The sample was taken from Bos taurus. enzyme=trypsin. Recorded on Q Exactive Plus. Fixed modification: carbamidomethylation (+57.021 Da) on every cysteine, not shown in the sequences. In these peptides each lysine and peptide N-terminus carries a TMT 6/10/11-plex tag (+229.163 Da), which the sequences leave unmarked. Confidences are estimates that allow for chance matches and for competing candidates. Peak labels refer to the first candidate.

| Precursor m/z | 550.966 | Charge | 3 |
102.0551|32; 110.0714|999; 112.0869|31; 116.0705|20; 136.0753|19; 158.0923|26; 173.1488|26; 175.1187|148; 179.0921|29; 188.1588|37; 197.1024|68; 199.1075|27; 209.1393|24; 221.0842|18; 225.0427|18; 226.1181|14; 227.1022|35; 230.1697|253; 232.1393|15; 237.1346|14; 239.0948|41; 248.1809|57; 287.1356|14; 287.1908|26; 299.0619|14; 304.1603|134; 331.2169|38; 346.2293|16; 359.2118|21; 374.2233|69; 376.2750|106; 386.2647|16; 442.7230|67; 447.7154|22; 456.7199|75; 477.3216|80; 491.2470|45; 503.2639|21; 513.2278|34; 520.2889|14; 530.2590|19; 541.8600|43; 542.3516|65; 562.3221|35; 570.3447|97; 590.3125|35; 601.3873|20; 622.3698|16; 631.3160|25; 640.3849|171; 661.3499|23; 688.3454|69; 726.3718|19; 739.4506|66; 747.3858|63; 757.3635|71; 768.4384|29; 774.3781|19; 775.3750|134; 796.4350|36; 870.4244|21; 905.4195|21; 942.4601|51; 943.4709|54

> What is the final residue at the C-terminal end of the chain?
Lysine (K).

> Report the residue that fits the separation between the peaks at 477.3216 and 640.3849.
A gap of 163.0633 fits tyrosine (Y), residue mass 163.0633.

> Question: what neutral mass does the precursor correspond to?
By the relation M = (m/z − 1.00728) × 3, M is 1649.876 Da.

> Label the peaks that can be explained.
102.0551 imm E | 110.0714 imm H | 136.0753 imm Y | 209.1393 internal-HV-CO | 230.1697 intact tag | 237.1346 internal-HV | 331.2169 a1 | 359.2118 b1 | 376.2750 y1 | 447.7154 b7-H2O++ | 456.7199 b7++ | 477.3216 y2 | 503.2639 b3 | 622.3698 y3-H2O | 631.3160 b4 | 640.3849 y3 | 688.3454 b5 | 739.4506 y4 | 747.3858 a6 | 757.3635 b6-H2O | 775.3750 b6

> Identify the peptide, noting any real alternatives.
EGSQGSHVYTK
Est. probability: 99%
Not ruled out: n/a